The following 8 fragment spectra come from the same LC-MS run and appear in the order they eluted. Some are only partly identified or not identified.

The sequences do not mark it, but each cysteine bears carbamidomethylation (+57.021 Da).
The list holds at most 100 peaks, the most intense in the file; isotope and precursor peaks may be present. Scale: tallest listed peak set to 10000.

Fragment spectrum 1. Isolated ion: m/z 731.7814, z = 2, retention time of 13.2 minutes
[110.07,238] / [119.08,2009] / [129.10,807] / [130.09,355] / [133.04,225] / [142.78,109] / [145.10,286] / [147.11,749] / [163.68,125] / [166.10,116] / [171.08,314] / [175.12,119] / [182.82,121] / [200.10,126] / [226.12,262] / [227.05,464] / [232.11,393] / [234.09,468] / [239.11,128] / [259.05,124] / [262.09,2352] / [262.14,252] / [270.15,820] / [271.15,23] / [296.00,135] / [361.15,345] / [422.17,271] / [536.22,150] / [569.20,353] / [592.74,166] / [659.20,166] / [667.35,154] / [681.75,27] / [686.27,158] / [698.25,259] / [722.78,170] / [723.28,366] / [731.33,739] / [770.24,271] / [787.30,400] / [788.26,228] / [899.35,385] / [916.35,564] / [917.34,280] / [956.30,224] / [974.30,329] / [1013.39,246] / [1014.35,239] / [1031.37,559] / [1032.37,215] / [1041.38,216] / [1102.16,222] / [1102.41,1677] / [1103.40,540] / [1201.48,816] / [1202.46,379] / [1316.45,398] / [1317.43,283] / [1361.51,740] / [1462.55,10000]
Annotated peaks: y1+ 147.11, y2+ 262.14, y3+ 422.17, y4+ 536.22, y8+ 916.35, y9+ 1031.37, y10+ 1102.41, y11+ 1201.48, y12+ 1361.51, b2+ 262.09, b3+ 361.15, b6+ 698.25, b12+ 1316.45, y1-H2O+ 129.10, y1-NH3+ 130.09, y9-NH3+ 1014.35, a2+ 234.09, prec-H2O++ 722.78, prec-NH3++ 723.28, prec+ 1462.55, immonium C(cam) 133.04
Sequence: TCVADESAANCDK with a sodium ion in place of a proton (+21.982 Da); the site is not settled
Chance of being right: 0.90
Protein: Albumin (Alb, P07724)
Protein positions: 76-88
Measured neutral mass: 1461.548 Da

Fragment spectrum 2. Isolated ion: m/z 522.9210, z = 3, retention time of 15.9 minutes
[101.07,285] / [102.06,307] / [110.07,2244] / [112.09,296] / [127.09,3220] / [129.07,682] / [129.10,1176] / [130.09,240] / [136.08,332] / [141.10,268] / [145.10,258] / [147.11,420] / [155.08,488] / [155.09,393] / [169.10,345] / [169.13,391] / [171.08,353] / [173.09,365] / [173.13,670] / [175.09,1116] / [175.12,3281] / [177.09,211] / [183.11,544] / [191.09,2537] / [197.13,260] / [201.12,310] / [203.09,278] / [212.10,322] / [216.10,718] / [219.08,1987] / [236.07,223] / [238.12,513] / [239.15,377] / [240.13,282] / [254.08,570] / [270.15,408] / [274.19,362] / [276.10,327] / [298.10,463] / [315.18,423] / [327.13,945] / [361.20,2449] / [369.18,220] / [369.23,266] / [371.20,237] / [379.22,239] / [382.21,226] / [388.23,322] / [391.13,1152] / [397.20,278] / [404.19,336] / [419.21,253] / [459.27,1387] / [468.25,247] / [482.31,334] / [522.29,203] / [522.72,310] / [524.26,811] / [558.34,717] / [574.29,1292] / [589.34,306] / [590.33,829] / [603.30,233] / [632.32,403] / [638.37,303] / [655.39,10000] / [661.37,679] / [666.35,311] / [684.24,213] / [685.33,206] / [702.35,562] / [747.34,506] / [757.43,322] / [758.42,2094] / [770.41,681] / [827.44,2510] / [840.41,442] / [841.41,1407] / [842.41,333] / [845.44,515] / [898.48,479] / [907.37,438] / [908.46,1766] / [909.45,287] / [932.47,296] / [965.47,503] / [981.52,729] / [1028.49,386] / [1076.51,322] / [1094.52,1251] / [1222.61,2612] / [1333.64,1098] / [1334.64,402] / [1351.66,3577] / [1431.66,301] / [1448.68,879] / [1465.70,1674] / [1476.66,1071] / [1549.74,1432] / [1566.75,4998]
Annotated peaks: none made
Sequence: none found
Measured neutral mass: 1565.741 Da

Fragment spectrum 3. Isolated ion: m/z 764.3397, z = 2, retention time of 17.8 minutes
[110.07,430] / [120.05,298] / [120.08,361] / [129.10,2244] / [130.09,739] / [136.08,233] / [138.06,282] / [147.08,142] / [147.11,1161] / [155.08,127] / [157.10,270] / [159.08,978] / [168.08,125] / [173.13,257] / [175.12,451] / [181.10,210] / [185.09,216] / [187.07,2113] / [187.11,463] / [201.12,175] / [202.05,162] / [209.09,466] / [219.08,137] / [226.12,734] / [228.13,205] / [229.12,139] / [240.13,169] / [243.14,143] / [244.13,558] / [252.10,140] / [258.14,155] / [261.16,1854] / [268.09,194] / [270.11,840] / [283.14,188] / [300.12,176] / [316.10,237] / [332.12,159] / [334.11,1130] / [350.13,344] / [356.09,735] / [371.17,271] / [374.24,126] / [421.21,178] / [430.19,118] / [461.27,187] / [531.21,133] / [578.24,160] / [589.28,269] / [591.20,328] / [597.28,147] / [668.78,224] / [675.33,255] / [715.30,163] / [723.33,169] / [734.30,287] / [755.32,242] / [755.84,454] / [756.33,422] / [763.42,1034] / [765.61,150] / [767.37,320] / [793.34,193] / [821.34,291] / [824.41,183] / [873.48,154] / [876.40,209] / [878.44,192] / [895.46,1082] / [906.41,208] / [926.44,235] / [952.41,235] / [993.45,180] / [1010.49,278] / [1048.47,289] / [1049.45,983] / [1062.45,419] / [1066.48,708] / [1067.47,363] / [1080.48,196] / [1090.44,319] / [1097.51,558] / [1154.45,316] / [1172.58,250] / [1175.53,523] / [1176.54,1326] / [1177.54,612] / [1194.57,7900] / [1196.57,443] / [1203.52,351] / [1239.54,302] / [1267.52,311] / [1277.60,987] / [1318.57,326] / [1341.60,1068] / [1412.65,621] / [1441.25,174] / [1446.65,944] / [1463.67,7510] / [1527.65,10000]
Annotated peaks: y1+ 147.11, y2+ 261.16, y3+ 374.24, y4+ 461.27, y8+ 873.48, y9+ 1010.49, y10+ 1097.51, y11+ 1194.57, y12+ 1341.60, y13+ 1412.65, b2+ 187.07, b3+ 334.11, b11+ 1154.45, b12+ 1267.52, y1-H2O+ 129.10, y1-NH3+ 130.09, y2-H2O+ 243.14, y2-NH3+ 244.13, y9-NH3+ 993.45, y10-NH3+ 1080.48, y11-NH3++ 589.28, y12-CH4SO+ 1277.60, b3-CH4SO+ 270.11, b3-H2O+ 316.10, b6-CH4SO+ 591.20, b11-CH4SO+ 1090.44, b12-CH4SO+ 1203.52, a2+ 159.08, prec-H2O++ 755.32, M[Oxidation]PS internal 332.12
Sequence: DAM[Oxidation]PSDANLNSINK + a sodium ion in place of a proton (+21.982 Da) (site open)
Chance of being right: 0.90
Protein: Protein phosphatase 3 catalytic subunit alpha (Ppp3ca, P63328)
Protein positions: 488-501
Measured neutral mass: 1526.665 Da

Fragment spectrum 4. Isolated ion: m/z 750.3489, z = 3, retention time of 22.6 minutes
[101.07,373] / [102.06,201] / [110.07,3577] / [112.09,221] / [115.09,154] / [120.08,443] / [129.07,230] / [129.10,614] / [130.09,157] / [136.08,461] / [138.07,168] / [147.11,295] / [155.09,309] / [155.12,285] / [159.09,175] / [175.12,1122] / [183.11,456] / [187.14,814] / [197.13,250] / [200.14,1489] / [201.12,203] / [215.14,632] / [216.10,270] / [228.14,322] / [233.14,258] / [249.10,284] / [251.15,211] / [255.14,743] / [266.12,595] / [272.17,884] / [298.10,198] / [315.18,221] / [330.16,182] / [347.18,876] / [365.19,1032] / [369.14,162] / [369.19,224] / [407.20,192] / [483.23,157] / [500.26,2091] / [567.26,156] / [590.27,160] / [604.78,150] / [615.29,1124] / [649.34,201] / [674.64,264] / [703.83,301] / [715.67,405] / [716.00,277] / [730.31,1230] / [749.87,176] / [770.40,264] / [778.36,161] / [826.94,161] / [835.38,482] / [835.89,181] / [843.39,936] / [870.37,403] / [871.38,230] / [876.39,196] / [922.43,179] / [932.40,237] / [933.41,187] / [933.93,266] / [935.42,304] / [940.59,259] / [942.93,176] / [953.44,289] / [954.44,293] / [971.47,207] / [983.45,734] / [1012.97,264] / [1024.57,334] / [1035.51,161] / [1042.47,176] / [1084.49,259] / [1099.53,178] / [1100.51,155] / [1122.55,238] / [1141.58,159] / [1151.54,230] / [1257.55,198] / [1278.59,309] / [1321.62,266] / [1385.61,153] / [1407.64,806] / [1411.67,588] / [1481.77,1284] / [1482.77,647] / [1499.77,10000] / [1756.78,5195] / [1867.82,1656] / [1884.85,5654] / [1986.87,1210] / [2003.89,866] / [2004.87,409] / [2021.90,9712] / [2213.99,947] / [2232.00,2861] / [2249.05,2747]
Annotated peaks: none made
Sequence: no reliable match
Measured neutral mass: 2248.025 Da

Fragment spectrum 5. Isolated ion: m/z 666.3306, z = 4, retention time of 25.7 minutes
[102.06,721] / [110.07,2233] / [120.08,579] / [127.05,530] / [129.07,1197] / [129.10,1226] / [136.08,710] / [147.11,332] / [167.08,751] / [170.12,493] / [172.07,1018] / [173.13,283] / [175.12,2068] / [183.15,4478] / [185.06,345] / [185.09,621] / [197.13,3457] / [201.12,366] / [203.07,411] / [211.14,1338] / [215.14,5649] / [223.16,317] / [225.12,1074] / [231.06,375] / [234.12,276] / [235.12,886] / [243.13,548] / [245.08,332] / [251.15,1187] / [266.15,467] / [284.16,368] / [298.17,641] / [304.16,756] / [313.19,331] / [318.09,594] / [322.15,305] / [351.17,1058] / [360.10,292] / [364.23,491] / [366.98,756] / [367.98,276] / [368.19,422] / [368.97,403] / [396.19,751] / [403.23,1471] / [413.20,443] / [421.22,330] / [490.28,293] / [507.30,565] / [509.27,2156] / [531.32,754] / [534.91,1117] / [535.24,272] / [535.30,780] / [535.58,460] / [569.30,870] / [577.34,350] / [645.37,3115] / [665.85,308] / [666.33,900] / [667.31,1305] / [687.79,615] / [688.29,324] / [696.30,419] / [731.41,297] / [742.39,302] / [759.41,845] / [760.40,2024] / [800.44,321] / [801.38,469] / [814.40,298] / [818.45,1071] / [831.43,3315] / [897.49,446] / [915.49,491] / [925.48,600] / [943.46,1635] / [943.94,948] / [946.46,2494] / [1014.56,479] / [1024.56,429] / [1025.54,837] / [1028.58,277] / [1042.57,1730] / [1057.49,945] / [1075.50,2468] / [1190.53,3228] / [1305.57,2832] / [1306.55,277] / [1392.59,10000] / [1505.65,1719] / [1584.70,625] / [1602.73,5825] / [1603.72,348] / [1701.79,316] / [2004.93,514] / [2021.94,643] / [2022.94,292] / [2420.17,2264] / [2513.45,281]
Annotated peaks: y1+ 175.12, y2+ 304.16, y3+ 403.23, y4+ 531.32, y5+ 645.37, y6+ 760.40, y7+ 831.43, y8+ 946.46, y9+ 1075.50, y10+ 1190.53, y11+ 1305.57, y12+ 1392.59, y13+ 1505.65, y14+ 1602.73, y14+++ 534.91, y15+ 1701.79, y22+ 2420.17, b2+ 243.13, y6-H2O+ 742.39, y7-NH3+ 814.40, y9-H2O+ 1057.49, y12-H2O++ 687.79, y12-NH3++ 688.29, y14-H2O+ 1584.70, y18-H2O+ 2004.93, b2-H2O+ 225.12, b4-H2O+ 396.19, b5-H2O+ 509.27, b7-H2O+ 759.41, b10-H2O+ 1042.57, b18-NH3++ 943.46, a1+ 102.06, a2+ 215.14, prec++++ 666.33, PS-H2O internal 167.08, GN internal 172.07, IS-CO internal 173.13, PI-CO internal 183.15, SN[Deamidated]-H2O internal 185.06, PS internal 185.09, VP internal 197.13, IS internal 201.12, SN[Deamidated] internal 203.07, PI internal 211.14, LH-CO internal 223.16, N[Deamidated]D internal 231.06, HP internal 235.12, DE internal 245.08, LH internal 251.15, PSV-H2O internal 266.15, PSV internal 284.16, PIS internal 298.17, SN[Deamidated]D internal 318.09, HPS internal 322.15, N[Deamidated]DE internal 360.10, LLH internal 364.23, PISN[Deamidated] internal 413.20, HPSV internal 421.22, immonium H 110.07, y14+ M+1 1603.72
Sequence: EIGNLLHPSVPISN[Deamidated]DEDADNKVER
Chance of being right: 0.90
Other contenders: EIGNLLHPSVPISNDEDADNKVER as its M+1 isotope - 0.05
Protein: Serine--tRNA ligase, cytoplasmic (Sars1, P26638)
Protein positions: 134-157
Measured neutral mass: 2661.293 Da
Order not fixed by the main ion series: E1-I2, G3-S9

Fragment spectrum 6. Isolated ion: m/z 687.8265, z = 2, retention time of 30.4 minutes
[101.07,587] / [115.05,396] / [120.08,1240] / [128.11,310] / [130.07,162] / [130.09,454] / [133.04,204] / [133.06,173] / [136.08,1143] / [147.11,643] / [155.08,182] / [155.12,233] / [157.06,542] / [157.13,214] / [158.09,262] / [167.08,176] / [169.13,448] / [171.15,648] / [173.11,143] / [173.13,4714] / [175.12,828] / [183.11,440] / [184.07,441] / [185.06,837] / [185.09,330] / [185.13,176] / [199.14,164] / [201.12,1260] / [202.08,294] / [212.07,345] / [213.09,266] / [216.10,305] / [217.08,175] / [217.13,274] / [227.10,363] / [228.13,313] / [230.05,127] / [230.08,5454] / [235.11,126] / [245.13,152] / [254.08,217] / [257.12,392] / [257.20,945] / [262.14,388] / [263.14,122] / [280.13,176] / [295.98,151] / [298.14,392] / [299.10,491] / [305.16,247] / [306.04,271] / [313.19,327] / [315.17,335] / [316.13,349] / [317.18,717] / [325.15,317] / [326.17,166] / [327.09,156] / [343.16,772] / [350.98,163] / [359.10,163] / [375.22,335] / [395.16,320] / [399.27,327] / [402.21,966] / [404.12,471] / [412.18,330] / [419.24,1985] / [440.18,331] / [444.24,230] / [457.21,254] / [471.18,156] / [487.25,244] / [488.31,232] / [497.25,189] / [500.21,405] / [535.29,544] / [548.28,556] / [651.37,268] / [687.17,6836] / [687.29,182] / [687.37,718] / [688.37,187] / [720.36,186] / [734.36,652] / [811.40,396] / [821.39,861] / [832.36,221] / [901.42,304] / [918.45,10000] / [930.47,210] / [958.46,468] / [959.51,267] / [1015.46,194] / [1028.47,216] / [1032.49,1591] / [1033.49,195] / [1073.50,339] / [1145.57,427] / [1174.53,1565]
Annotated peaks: y1+ 175.12, y3+ 419.24, y4+ 548.28, y5+ 734.36, y6+ 821.39, y7+ 918.45, y8+ 1032.49, y9+ 1145.57, b2+ 230.08, b3+ 343.16, b4+ 457.21, y1-NH3+ 158.09, y2-NH3+ 305.16, y3-NH3+ 402.21, y7-NH3+ 901.42, y8-NH3+ 1015.46, b2-H2O+ 212.07, b3-H2O+ 325.15, b4-NH3+ 440.18, a2+ 202.08, a3+ 315.17, PS-H2O internal 167.08, PS internal 185.09, PF-CO internal 217.13, EP internal 227.10, LN internal 228.13, PF internal 245.13, WE internal 316.13, immonium F 120.08, y8+ M+1 1033.49
Sequence: NN[Deamidated]LNPSWEPFR
Chance of being right: 0.80
Other contenders: N[Deamidated]NLNPSWEPFR - 0.15
Protein: Copine-6 (Cpne6, Q9Z140)
Protein positions: 198-208
Measured neutral mass: 1373.638 Da

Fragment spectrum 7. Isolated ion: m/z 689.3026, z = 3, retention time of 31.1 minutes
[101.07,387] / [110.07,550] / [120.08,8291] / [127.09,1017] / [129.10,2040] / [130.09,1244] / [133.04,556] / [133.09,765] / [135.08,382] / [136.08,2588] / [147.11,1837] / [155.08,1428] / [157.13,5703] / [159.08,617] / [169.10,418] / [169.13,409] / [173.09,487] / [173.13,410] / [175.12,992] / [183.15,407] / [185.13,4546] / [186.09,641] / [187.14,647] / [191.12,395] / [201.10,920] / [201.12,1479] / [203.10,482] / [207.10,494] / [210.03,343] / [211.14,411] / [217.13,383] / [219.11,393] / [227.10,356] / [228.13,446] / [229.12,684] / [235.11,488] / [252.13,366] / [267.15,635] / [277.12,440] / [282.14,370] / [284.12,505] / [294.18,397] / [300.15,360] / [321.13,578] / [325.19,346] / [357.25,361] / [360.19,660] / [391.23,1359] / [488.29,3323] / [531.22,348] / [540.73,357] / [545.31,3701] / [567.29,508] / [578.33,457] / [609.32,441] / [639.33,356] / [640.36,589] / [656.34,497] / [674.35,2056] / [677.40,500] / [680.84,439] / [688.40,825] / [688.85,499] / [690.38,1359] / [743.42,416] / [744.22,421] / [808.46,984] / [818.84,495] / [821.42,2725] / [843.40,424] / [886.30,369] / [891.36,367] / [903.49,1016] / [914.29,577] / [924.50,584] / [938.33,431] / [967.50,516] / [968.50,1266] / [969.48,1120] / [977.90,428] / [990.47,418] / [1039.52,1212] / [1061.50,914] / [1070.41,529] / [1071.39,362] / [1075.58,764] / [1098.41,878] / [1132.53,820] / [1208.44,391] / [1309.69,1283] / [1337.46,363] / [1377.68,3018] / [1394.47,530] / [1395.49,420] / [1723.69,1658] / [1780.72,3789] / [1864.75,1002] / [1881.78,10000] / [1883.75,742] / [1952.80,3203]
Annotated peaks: y1+ 147.11, y2+ 294.18, y3+ 391.23, y4+ 488.29, y5+ 545.31, y6+ 674.35, y7+ 821.42, y8+ 968.50, y9+ 1039.52, y14++ 818.84, y15+ 1723.69, y16+ 1780.72, y17+ 1881.78, y18+ 1952.80, b2+ 185.13, b11+ 1098.41, y1-H2O+ 129.10, y1-NH3+ 130.09, y6-H2O+ 656.34, y17-NH3+ 1864.75, b4-H2O+ 325.19, b9-H2O+ 938.33, a2+ 157.13, a11+ 1070.41, GP-CO internal 127.09, GP internal 155.08, TG internal 159.08, AT internal 173.09, AF-CO internal 191.12, AF internal 219.11, GPP internal 252.13, FE internal 277.12, EGP internal 284.12, immonium F 120.08, immonium C(cam) 133.04
Sequence: LATGSDDNCAAFFEGPPFK with a sodium ion in place of a proton (+21.982 Da) (unlocalised)
Chance of being right: 0.90
Protein: WD repeat-containing protein 1 (Wdr1, O88342)
Protein positions: 162-180
Measured neutral mass: 2064.886 Da

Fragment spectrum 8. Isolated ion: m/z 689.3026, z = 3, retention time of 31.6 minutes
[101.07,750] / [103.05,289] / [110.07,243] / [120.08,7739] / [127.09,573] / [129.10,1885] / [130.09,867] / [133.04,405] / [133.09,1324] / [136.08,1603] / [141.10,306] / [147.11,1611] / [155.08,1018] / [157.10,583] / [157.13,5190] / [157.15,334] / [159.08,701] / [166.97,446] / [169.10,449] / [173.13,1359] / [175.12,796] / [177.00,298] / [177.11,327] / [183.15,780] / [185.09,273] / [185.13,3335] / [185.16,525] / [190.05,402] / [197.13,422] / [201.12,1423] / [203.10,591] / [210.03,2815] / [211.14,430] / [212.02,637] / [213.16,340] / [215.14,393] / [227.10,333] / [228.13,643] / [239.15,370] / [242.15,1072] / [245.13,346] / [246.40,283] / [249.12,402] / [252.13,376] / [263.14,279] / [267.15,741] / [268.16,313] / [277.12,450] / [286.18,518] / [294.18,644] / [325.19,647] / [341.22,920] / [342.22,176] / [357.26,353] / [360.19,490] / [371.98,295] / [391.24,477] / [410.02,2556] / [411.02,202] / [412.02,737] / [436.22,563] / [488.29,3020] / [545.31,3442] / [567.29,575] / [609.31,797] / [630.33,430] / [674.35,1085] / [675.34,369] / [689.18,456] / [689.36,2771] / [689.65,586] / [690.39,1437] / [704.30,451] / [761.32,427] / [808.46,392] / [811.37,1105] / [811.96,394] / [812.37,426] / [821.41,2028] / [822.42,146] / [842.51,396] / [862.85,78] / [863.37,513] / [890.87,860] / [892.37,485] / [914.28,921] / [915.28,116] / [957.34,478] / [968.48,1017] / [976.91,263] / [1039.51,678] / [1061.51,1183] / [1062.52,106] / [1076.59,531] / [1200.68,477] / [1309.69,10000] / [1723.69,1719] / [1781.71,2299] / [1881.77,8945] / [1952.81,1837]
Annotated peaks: y1+ 147.11, y2+ 294.18, y3+ 391.24, y4+ 488.29, y5+ 545.31, y6+ 674.35, y7+ 821.41, y8+ 968.48, y9+ 1039.51, y13++ 761.32, y15+ 1723.69, y16++ 890.87, y17+ 1881.77, y18+ 1952.81, y18++ 976.91, b2+ 185.13, b3+ 286.18, y1-H2O+ 129.10, y1-NH3+ 130.09, b3-H2O+ 268.16, b4-H2O+ 325.19, a2+ 157.13, GP-CO internal 127.09, GP internal 155.08, TG internal 159.08, PF internal 245.13, FE-CO internal 249.12, GPP internal 252.13, FE internal 277.12, immonium F 120.08, immonium C(cam) 133.04, y7+ M+1 822.42
Sequence: LATGSDDNCAAFFEGPPFK with a sodium ion in place of a proton (+21.982 Da); the site is not settled
Chance of being right: 0.90
Protein: WD repeat-containing protein 1 (Wdr1, O88342)
Protein positions: 162-180
Measured neutral mass: 2064.886 Da

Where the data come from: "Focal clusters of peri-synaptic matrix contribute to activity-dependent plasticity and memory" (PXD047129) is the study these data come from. Sample source (organism): Mus musculus. The study asks whether activity-dependent remodelling of peri-synaptic extracellular matrix carrying CS56 chondroitin sulfate glycoepitopes contributes to synaptic plasticity and memory in mice. CS56 co-immunoprecipitation from synaptosomal and light membrane fractions was analysed by in-gel digestion and LC-MS/MS to identify CS56-carrying or CS56-binding synaptic proteins. Cleaved with trypsin. The instrument used was Q Exactive HF.